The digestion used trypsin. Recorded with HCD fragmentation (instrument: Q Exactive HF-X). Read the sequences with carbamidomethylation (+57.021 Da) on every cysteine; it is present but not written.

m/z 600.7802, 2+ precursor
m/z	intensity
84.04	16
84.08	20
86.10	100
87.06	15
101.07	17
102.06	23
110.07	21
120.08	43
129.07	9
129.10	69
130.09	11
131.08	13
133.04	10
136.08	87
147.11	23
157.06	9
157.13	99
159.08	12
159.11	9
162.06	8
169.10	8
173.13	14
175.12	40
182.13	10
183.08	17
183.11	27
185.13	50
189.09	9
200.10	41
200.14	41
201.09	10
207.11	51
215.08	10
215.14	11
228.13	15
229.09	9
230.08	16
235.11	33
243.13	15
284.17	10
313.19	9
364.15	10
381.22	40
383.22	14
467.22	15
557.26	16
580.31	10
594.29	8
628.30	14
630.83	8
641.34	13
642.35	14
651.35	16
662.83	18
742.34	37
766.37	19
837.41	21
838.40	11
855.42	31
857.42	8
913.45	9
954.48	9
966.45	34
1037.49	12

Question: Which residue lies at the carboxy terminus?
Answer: Arginine, symbol R.

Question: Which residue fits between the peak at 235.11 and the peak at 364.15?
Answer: The peaks are 129.04 apart, matching glutamate (E) with residue mass 129.04.

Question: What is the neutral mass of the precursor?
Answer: Applying (m/z − 1.00728) × 2 yields 1199.546 Da.

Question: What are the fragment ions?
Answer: {"175.12": "y1 +R", "467.22": "y3 +YE", "580.31": "y4 +L", "651.35": "y5 +A", "766.37": "y6 +D", "837.41": "y7 +A", "966.45": "y8 +E", "1037.49": "y9 +A", "235.11": "b2 +YA", "364.15": "b3 +E", "207.11": "a2", "84.04": "Imm-E-18", "86.10": "Imm-L/I", "102.06": "Imm-E", "136.08": "Imm-Y"}

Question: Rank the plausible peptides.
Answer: YAEADALYER - high

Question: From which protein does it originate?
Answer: Tetratricopeptide TPR_2 repeat protein (Esi_0248_0028, D7FTB3), residues 555 to 564.

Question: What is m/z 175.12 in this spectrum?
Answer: At m/z 175.12 the ion is y1, which denotes the last residue (R), charge 1+.

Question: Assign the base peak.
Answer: That's Imm-L/I at m/z 86.10, in other words the immonium ion of leucine or isoleucine.

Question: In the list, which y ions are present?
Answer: y1, y3, y4, y5, y6, y7, y8 and y9.